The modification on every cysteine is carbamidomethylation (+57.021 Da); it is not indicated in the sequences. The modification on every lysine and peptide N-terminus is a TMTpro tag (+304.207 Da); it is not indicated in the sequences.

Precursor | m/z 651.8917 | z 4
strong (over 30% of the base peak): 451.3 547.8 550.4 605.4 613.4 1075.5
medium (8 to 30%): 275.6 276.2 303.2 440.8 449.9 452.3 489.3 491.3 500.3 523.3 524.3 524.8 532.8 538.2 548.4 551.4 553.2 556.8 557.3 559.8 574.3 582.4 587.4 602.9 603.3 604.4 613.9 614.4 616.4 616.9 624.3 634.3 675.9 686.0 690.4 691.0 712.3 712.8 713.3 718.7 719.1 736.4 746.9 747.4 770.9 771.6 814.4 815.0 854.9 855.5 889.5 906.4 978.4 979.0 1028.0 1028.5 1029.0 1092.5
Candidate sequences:
1. LGVPQVTLLSEVSVDGGVVK [90%]
Formula: C105[13C]14H204N24[15N]4O35 | Calculated mass: 2603.5395 Da | Precursor mass error: -0.7 ppm | Matched intensity: 29% | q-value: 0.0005 | Organism: Streptomyces formicae | Precursor neutral mass: 2603.538 Da
Peaks accounted for: 451.3 (y1); 550.4 (y2); 690.4 (y11 2+); 746.9 (y12 2+); 574.3 (b3); 613.4 (b9 2+); 770.9 (b12 2+); 814.4 (b13 2+); 1028.0 (b18 2+); 452.3 (y1 M+1); 551.4 (y2 M+1)

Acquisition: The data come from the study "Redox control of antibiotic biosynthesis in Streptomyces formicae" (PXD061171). The sample derives from Streptomyces formicae. Sample details: material: whole-cell biomass; medium: SFM agar; time: 5 days growth. Digestion protease: trypsin. Mass spectrometer: Orbitrap Eclipse. Fragmentation method: CID. Fragment masses are of low resolution, good to about 0.5 m/z.